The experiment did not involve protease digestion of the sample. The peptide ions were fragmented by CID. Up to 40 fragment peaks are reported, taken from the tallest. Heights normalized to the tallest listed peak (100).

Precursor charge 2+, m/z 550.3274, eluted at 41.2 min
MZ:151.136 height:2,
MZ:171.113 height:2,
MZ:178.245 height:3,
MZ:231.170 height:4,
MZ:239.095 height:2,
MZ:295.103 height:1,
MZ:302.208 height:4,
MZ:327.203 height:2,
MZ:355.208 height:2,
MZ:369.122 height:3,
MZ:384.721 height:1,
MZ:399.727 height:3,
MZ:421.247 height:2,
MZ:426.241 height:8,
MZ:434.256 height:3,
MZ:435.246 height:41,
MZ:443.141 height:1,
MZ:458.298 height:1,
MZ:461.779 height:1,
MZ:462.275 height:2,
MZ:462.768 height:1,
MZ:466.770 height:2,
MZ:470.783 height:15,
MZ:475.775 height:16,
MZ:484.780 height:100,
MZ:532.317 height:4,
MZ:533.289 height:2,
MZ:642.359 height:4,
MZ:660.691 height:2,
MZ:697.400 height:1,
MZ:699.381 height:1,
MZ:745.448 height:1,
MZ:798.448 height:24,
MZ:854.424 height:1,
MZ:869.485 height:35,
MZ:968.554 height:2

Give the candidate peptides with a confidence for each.
* TPRSTVGVAVL (0.99)

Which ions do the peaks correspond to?
a2 at 171.113; y2 at 231.170; y3 at 302.208; int VGVA at 327.203; b3 at 355.208; b8²⁺ at 399.727; b9-H2O²⁺ at 426.241; b9²⁺ at 435.246; y5 at 458.298; b10-H2O²⁺ at 475.775; b10²⁺ at 484.780; b6 at 642.359; b7 at 699.381; y8 at 745.448; b8 at 798.448; b9 at 869.485; b10 at 968.554

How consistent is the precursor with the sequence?
Error in ppm: +0.5 (calculated m/z 550.3271).

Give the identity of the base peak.
m/z 484.780 is identified as b10²⁺, representing the first 10 residues (TPRSTVGVAV), charge 2+.

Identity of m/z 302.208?
That peak, m/z 302.208, is y3: the last 3 residues (AVL), charge 1+.